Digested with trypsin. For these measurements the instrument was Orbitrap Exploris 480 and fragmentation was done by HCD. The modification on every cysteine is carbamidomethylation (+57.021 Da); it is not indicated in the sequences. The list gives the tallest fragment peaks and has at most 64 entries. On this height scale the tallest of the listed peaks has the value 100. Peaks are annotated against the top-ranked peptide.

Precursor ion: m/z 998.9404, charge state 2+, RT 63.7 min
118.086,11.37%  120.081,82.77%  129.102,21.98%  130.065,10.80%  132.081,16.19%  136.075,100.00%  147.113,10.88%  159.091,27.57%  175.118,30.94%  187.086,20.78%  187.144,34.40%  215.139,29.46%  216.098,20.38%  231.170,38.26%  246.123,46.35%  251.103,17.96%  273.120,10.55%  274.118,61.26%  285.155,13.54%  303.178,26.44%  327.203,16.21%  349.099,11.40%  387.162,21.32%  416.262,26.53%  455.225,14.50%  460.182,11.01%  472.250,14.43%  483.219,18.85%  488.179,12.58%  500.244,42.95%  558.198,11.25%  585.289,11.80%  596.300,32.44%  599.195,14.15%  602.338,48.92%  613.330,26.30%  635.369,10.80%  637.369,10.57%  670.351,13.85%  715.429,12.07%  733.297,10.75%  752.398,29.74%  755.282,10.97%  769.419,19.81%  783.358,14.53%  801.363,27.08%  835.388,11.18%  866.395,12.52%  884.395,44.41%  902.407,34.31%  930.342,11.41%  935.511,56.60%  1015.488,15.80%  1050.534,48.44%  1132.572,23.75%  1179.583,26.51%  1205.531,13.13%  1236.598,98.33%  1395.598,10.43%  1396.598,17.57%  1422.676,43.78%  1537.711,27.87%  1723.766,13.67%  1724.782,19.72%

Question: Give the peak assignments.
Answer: [(136.075, "imm. Y"), (159.091, "imm. W"), (175.118, "y1"), (246.123, "a2"), (274.118, "b2"), (303.178, "y2"), (416.262, "y3"), (460.182, "b4"), (488.179, "WGED internal"), (602.338, "y4"), (715.429, "y5"), (935.511, "y7"), (1050.534, "y8"), (1179.583, "y9"), (1236.598, "y10"), (1422.676, "y11"), (1537.711, "y12"), (1723.766, "y14"), (1724.782, "y14 iso1")]

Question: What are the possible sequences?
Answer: SWGEDWGEDGYIWIQR
Conf.: 0.99

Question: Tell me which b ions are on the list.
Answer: b2 and b4.